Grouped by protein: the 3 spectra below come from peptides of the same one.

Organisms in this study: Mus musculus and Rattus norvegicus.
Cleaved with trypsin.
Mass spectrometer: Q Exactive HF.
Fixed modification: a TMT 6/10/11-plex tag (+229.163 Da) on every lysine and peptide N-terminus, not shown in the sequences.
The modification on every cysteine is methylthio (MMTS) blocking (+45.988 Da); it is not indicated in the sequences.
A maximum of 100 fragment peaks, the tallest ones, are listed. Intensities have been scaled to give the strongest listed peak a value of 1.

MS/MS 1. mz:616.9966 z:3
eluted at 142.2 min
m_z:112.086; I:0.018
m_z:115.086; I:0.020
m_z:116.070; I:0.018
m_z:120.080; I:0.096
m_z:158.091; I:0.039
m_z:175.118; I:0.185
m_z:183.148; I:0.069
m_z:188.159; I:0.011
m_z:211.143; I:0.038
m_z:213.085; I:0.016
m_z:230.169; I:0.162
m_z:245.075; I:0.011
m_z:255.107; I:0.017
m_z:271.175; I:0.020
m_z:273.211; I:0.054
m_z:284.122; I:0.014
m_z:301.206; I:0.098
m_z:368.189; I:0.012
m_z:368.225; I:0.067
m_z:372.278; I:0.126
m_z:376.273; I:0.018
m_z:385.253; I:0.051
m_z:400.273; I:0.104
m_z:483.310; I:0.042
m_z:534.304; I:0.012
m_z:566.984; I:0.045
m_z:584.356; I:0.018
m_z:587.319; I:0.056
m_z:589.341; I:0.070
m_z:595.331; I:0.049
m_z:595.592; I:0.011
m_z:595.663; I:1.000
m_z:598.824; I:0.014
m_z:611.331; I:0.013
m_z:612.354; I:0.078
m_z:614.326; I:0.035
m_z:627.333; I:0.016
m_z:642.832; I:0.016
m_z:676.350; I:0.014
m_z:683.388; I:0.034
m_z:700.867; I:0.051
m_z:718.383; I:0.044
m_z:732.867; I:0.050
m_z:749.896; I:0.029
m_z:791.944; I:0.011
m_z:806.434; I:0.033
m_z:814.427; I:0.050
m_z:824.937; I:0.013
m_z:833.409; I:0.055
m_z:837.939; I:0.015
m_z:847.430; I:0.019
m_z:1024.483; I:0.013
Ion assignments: precursor-CH4SO+++ 595.663 | y1+ 175.118 | intact tag 230.169 | a2+ 372.278 | b2+ 400.273 | b1+ 301.206 | imm(F) 120.080 | b4-CH4SO+ 612.354 | y5+ 589.341 | y3-NH3+ 368.225 | y10++ 587.319 | y7+ 833.409 | a1+ 273.211 | y3+ 385.253 | b11++ 732.867 | y6+ 718.383 | b3-CH4SO+ 483.310 | y1-NH3+ 158.091 | b5-CH4SO+ 683.388 | y2-NH3+ 271.175 | imm(R-NH3) 112.086 | y11-H2O++ 642.832 | b13++ 837.939 | b4+ 676.350
Top candidate: AVM(ox)EALRDEGFPIR [99%]

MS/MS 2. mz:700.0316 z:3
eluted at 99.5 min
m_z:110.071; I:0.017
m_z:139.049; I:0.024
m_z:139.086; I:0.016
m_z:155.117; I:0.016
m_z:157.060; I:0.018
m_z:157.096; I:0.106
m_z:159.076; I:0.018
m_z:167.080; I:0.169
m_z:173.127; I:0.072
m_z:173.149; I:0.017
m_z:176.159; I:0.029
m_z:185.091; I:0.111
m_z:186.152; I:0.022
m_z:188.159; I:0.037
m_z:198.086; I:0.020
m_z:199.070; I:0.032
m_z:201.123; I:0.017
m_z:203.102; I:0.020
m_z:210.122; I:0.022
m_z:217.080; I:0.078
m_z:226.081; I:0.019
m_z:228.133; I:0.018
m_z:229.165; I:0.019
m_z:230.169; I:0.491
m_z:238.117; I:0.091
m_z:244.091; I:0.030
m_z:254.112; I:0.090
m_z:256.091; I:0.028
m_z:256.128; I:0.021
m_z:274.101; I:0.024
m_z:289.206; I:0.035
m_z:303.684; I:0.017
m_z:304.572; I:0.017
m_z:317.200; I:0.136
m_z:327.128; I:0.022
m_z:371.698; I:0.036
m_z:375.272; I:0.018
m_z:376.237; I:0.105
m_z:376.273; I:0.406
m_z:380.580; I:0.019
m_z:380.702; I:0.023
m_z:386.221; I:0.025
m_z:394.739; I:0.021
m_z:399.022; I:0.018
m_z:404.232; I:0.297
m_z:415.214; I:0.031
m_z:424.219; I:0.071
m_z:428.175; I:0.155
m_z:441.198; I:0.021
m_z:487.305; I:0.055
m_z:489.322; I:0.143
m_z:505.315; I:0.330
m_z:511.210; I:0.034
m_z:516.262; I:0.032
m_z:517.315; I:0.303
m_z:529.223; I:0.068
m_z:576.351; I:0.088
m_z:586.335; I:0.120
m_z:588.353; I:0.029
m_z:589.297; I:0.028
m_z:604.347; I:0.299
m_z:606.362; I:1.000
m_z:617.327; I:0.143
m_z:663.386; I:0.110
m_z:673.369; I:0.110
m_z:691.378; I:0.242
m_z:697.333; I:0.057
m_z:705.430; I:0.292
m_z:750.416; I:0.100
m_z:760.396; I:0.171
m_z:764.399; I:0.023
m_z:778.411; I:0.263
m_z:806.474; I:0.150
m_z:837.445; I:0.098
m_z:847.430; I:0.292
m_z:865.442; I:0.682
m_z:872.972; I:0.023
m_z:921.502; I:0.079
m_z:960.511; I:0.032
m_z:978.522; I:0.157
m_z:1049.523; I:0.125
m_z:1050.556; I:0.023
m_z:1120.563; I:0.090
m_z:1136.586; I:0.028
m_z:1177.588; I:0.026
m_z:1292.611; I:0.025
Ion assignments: y3+ 606.362 | b7+ 865.442 | intact tag 230.169 | y1+ 376.273 | y2+ 505.315 | b3+ 517.315 | b4+ 604.347 | b2+ 404.232 | y4+ 705.430 | b7-H2O+ 847.430 | b6+ 778.411 | b5+ 691.378 | b6-H2O+ 760.396 | SP-H2O internal 167.080 | y7+ 978.522 | PSAGD internal 428.175 | y5+ 806.474 | a3+ 489.322 | y10++ 617.327 | b1+ 317.200 | b9+ 1049.523 | b4-H2O+ 586.335 | SP internal 185.091 | a5+ 663.386 | b5-H2O+ 673.369 | SP-CO internal 157.096 | a2+ 376.237 | a6+ 750.416 | a7+ 837.445 | PSA-H2O internal 238.117 | b10+ 1120.563 | a4+ 576.351 | y6+ 921.502 | DT internal 217.080 | SL-CO internal 173.127 | PSAGDT internal 529.223 | y2-H2O+ 487.305 | a1+ 289.206 | y7-H2O+ 960.511 | DT-H2O internal 199.070 | AGD internal 244.091 | y3-H2O+ 588.353 | GDT-H2O internal 256.091 | y9+ 1136.586 | b11+ 1177.588 | b12+ 1292.611 | b2-H2O+ 386.221 | GDT internal 274.101 | PSA internal 256.128 | y5-H2O++ 394.739 | SA internal 159.076 | y3++ 303.684 | SL internal 201.123
Top candidate: SSLSSSSPSAGDTVTEK [99%]

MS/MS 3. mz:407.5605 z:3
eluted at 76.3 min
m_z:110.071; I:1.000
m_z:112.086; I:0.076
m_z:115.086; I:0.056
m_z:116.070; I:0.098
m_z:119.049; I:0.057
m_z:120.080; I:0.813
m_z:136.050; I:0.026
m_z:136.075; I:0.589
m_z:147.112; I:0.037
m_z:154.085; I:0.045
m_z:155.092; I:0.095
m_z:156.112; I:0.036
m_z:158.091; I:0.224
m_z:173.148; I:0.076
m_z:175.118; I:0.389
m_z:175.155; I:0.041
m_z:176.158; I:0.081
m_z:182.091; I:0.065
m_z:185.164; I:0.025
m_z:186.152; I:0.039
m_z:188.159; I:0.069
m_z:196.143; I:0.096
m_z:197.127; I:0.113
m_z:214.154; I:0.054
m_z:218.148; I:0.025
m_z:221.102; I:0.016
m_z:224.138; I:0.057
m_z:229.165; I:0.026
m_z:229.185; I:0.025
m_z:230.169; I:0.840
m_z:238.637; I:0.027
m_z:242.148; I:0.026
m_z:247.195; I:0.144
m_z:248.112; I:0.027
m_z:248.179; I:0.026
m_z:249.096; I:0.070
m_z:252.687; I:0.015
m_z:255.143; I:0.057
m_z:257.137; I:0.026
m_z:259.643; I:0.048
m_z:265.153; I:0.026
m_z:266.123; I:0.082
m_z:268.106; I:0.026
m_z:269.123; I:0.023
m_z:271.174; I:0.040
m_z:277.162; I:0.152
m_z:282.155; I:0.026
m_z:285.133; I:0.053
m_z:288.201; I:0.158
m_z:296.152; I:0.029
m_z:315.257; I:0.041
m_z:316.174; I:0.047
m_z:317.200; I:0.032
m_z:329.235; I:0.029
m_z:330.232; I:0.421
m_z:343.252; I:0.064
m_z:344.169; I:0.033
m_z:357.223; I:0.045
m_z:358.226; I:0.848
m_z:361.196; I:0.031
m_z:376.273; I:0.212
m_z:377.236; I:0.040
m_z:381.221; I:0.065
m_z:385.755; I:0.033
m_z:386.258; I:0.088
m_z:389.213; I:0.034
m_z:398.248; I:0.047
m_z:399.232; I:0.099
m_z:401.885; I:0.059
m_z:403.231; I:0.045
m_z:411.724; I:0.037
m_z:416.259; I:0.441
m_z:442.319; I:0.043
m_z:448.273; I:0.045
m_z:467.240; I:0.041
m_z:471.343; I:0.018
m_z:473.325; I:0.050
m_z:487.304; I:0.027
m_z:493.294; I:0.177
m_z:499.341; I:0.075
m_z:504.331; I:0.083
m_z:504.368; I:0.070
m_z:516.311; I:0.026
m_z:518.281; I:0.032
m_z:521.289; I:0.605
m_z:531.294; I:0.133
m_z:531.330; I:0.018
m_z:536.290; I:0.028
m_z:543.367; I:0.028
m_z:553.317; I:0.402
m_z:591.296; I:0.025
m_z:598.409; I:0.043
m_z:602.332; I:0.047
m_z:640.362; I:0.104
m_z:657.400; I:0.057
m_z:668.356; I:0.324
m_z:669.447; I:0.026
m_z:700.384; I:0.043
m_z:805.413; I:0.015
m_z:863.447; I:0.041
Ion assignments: imm(H) 110.071 | b1+ 358.226 | intact tag 230.169 | imm(F) 120.080 | b2+ 521.289 | imm(Y) 136.075 | y3+ 416.259 | a1+ 330.232 | y4+ 553.317 | y1+ 175.118 | b3+ 668.356 | y1-NH3+ 158.091 | a2+ 493.294 | y2+ 288.201 | y4++ 277.162 | a3+ 640.362 | y3-NH3+ 399.232 | HQ internal 266.123 | imm(R-NH3) 112.086 | precursor-NH3+++ 401.885 | QL-CO internal 214.154 | FH internal 285.133 | y3-H2O+ 398.248 | y5+ 700.384 | y6+ 863.447 | b5++ 467.240 | y2-NH3+ 271.174 | y4-NH3+ 536.290 | FH-CO internal 257.137 | QL internal 242.148 | b4+ 805.413
Top candidate: QYFHQLR [99%]

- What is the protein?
  Leucine-rich PPR motif-containing protein, mitochondrial (Lrpprc, Q5SGE0, Rattus norvegicus).

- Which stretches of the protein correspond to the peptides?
  AVMEALRDEGFPIR (424-437), QYFHQLR (605-611), SSLSSSSPSAGDTVTEK (1020-1036).

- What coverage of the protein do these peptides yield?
  They account for 38 of the protein's 1392 residues (3%).